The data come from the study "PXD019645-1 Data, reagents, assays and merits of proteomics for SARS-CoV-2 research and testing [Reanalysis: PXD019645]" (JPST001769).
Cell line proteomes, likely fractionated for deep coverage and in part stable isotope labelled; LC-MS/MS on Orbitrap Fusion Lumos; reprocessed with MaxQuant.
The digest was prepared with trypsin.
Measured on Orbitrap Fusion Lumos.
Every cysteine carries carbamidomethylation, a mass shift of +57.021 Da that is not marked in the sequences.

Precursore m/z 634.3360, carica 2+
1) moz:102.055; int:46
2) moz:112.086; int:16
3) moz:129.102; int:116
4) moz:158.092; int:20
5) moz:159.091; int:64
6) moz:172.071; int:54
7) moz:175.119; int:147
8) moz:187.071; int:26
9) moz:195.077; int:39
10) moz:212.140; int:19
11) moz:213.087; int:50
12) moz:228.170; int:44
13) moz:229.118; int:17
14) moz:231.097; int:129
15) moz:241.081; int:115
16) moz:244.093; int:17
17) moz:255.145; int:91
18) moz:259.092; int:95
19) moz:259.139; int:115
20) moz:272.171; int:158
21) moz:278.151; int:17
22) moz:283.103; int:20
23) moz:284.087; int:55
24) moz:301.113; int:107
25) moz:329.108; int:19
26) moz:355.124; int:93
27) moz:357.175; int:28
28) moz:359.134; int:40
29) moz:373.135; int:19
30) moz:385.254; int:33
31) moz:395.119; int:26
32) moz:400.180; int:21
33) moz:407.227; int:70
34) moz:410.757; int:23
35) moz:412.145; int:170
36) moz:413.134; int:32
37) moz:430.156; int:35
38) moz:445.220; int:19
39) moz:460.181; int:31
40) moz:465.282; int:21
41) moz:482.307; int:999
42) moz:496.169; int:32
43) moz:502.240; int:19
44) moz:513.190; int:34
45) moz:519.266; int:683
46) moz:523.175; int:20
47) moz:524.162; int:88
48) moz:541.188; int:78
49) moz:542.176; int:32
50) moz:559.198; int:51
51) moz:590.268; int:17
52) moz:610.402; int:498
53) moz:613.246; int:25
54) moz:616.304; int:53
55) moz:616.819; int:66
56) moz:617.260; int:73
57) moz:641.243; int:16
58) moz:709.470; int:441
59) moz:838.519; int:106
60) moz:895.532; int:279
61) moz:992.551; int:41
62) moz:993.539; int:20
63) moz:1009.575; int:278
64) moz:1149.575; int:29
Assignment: EENGEVKPLPR
ID confidence: almost certain, 99%
Elemental formula: C54H90N16O19; Calculated mass: 1266.6568 Da; Precursor error: +0.5 ppm; Order not shown by the fragments: none
Peak annotations:
175.119 y1 +R
272.171 y2 +P
385.254 y3 +L
482.307 y4 +P
610.402 y5 +K
709.470 y6 +V
838.519 y7 +E
895.532 y8 +G
1009.575 y9 +N
259.092 b2 +EE
373.135 b3 +N
430.156 b4 +G
559.198 b5 +E
158.092 y1-NH3
255.145 y2-NH3
465.282 y4-NH3
410.757 y7-H2O²⁺
992.551 y9-NH3
241.081 b2-H2O
355.124 b3-H2O
412.145 b4-H2O
541.188 b5-H2O
542.176 b5-NH3
641.243 b6-NH3
102.055 a1
231.097 a2
172.071 NG internal
187.071 GE internal
228.170 VK internal
229.118 EV internal
244.093 EN internal
283.103 ENG-H2O internal
301.113 ENG internal
400.180 NGEV internal
112.086 Imm-R-NH3